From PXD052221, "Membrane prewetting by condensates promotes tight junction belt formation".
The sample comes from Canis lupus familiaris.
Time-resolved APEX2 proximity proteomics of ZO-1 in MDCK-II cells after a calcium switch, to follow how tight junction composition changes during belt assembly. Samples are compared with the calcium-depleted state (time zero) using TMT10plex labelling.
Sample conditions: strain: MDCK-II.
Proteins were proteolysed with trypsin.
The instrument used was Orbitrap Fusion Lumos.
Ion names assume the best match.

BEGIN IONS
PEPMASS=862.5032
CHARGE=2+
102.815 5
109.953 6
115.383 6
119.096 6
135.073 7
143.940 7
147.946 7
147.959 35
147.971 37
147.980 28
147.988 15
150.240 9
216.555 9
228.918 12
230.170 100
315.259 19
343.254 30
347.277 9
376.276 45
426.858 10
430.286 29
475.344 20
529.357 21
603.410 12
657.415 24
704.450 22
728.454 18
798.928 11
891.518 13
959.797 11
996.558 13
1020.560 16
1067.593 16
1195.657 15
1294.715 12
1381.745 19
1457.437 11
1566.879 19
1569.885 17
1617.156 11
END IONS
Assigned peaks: {"376.276": "y1", "475.344": "y2", "603.410": "y3", "704.450": "y4", "996.558": "y6", "1067.593": "y7", "1195.657": "y8", "1294.715": "y9", "1381.745": "y10", "343.254": "b1", "430.286": "b2", "529.357": "b3", "657.415": "b4", "728.454": "b5", "891.518": "b6", "1020.560": "b7", "315.259": "a1", "230.170": "intact tag"}
Match: (tmt)-ISVQAYETQVK(tmt)
Estimated confidence: 0.99
Elemental formula: C72[13C]8H132N16[15N]2O23
Matched intensity: 61%
Bonds covered: 10 of 10
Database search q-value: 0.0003
Source protein: N-fatty-acyl-amino acid synthase/hydrolase PM20D1 (PM20D1, A0A8C0MRI0)
Residues: 464-474
Neutral mass: 1722.992 Da
Residues the ladder does not order: none